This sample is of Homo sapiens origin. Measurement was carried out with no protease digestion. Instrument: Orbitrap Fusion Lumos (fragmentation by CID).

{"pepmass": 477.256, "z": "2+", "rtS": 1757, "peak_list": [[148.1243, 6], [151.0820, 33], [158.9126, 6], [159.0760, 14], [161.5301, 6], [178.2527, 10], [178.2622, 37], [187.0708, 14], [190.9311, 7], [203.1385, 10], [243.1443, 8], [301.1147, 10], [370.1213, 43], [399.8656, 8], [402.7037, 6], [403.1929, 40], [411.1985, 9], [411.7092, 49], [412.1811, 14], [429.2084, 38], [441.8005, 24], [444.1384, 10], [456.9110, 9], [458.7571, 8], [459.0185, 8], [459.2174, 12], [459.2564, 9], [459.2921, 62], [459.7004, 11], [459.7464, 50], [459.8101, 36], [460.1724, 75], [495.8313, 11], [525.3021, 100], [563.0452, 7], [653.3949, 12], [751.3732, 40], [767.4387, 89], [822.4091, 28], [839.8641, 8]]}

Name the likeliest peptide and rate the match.
#1 GENKPPQAI: 99%

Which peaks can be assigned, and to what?
159.08 (a2); 187.07 (b2); 203.14 (y2); 243.14 (int. NK); 301.11 (b3); 402.70 (b8-H2O²⁺); 403.19 (b8-NH3²⁺); 411.20 (b4-H2O); 411.71 (b8²⁺); 412.18 (b4-NH3); 429.21 (b4); 525.30 (y5); 653.39 (y6); 751.37 (b7); 767.44 (y7); 822.41 (b8)

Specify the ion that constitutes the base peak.
m/z: 525.3021 | Ion: y5 | Description: the last 5 residues (PPQAI), charge 1+

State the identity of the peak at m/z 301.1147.
Peak at m/z 301.1147, assigned b3: the first 3 residues (GEN), charge 1+.